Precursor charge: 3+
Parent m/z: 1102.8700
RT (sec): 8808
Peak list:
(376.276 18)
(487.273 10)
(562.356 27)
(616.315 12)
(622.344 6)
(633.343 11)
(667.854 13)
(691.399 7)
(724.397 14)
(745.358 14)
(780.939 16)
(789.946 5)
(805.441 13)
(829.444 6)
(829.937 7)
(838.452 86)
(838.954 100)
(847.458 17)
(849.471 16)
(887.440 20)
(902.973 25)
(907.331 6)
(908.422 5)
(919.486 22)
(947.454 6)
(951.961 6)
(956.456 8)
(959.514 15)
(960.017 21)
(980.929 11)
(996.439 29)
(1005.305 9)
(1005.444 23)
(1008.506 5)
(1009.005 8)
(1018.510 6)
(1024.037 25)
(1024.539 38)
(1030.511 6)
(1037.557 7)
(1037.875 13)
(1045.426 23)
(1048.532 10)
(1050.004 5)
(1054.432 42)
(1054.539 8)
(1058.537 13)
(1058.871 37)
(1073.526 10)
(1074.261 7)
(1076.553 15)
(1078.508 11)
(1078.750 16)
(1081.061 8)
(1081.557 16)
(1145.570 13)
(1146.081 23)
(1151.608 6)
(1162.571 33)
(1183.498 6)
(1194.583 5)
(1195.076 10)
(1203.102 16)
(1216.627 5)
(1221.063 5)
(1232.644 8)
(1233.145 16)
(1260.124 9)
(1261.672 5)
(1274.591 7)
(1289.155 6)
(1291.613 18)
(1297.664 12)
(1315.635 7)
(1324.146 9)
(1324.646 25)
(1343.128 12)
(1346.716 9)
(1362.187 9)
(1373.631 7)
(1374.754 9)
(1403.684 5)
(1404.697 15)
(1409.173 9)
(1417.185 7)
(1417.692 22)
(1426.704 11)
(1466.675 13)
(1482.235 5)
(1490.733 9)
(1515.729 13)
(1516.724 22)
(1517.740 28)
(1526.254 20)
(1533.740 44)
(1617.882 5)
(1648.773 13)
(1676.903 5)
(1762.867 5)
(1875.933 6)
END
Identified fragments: y1 (376.276), b2 (487.273), y2 (562.356), b3 (616.315), b6++ (633.343), b7-H3PO4++ (667.854), y3 (691.399), b8-H3PO4++ (724.397), b4 (745.358), b9-H3PO4++ (780.939), y4 (805.441), b10-H3PO4++ (838.452), b10-H3PO4++ isotope (838.954), b10++ (887.440), b11-H3PO4++ (902.973), b5 (908.422), y5 (919.486), b11++ (951.961), b12-H3PO4++ (959.514), b12-H3PO4++ isotope (960.017), b12++ (1008.506), b12++ isotope (1009.005), b13-H3PO4++ (1024.037), b13-H3PO4++ isotope (1024.539), y6-H2O (1030.511), y6 (1048.532), b14-H3PO4++ (1081.061), b14-H3PO4++ isotope (1081.557), y7 (1162.571), y16-H3PO4++ (1232.644), y16-H3PO4++ isotope (1233.145), y8-NH3 (1274.591), y8 (1291.613), b18-H3PO4++ (1324.146), b18-H3PO4++ isotope (1324.646), y9 (1404.697), b19-H3PO4++ (1417.185), y19-NH3++ (1466.675), y10-H2O (1515.729), y10-NH3 (1516.724), y10-NH3 isotope (1517.740), y10 (1533.740), y11 (1648.773)
Hits:
#1 [+229.1629]-QEEEYK[+229.1629]S[+79.9663]LLDELENENNEWK[+229.1629] (almost certain, 99%)
Modified residues: a TMT 6/10/11-plex tag on the N-terminus, a TMT 6/10/11-plex tag on K6, phosphorylation on S7 and a TMT 6/10/11-plex tag on K20
Elemental formula: C133[13C]12H224N30[15N]3O52P
Calculated monoisotopic mass: 3305.5949 Da
Mass error: -2.0 ppm
Share of listed intensity explained: 57%
Backbone bonds with an ion: 16 of 19
Protein match: Rhoptry protein (PF3D7_1466900, Q8IKG8)
Observed mass: 3305.588 Da

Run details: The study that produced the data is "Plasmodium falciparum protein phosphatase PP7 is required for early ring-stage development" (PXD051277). In terms of species, the sample is from Plasmodium falciparum 3D7. Experimental condition: strain: 3D7 DiCre PP7-HA:loxP; material: schizonts (saponin-lysed parasite pellet); medium: RPMI 1640 with Albumax II in human erythrocytes; extract: SMOAC phosphopeptide enrichment, basic reversed-phase fractionation; tmt channels: vehicle (DMSO) vs rapamycin-induced PP7 disruption, 5 each; fraction: fraction 4. Digestion was done with trypsin. The instrument was Orbitrap Eclipse, and the fragmentation method was CID.